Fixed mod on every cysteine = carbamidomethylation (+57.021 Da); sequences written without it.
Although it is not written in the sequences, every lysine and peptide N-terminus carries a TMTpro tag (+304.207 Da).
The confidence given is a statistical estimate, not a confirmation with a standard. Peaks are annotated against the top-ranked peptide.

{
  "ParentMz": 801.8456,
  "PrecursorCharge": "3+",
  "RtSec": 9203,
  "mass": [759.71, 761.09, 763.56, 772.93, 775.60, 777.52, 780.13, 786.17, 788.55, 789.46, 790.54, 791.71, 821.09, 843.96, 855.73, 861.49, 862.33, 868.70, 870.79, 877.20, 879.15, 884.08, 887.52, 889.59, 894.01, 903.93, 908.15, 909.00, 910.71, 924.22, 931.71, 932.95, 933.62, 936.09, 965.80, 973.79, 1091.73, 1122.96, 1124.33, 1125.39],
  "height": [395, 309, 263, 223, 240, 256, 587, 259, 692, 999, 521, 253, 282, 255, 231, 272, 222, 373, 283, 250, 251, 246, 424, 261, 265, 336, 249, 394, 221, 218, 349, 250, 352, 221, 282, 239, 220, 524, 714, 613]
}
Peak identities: b4 at 763.56, y11++ at 821.09, y12++ at 870.79, y5 at 931.71, b6 at 973.79, y6 at 1091.73
Likeliest peptide: LVFVPLLLLCNIKPR (moderate)
Neutral mass: 2402.515 Da

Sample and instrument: Sample: Homo sapiens. The sample: strain: HEK293A; material: cells; extract: streptavidin pulldown of biotinylated proteins; multiplexed conditions: Galphaq(Q209L)-TurboID, Galphaq(wild type)-TurboID, TurboID-CaaX control. The peptides result from digestion with trypsin. Peptides were fragmented with CID and the spectra were recorded on Orbitrap Fusion. Fragment masses are of low resolution, good to about 0.5 m/z.